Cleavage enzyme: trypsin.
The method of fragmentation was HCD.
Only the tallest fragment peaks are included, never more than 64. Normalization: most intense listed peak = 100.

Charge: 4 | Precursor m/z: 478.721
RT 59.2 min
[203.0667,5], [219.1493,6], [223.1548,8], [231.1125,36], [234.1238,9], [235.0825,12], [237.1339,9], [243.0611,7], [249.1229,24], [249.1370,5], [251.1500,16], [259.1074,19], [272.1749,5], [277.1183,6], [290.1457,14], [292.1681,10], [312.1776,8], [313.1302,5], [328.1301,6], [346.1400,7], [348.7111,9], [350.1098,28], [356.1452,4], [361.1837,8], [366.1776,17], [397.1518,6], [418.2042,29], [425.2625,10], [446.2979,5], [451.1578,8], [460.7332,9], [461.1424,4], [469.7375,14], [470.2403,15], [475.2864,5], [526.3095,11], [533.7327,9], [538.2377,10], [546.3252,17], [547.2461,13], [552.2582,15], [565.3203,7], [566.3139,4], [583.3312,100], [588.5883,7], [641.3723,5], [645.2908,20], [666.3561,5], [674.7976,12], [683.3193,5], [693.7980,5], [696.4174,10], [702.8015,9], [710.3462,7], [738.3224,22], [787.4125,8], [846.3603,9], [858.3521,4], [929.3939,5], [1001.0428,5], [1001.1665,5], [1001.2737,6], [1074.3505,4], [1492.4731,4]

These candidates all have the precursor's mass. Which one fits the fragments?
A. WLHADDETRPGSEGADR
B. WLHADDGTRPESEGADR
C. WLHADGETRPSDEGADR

C, peptide WLHADGETRPSDEGADR. b and y ions matched in the spectrum: 9 for A, 9 for B and 11 for C.

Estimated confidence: confident
Fragment assignments: a2 = 272.1749, y2 = 290.1457, y3 = 361.1837, y4 = 418.2042, y15+++ = 538.2377, y5 = 547.2461, y10++ = 552.2582, y12++ = 645.2908, b12-NH3++ = 674.7976, b12++ = 683.3193, y13-H2O++ = 693.7980, y13++ = 702.8015, y14++ = 738.3224, y8 = 846.3603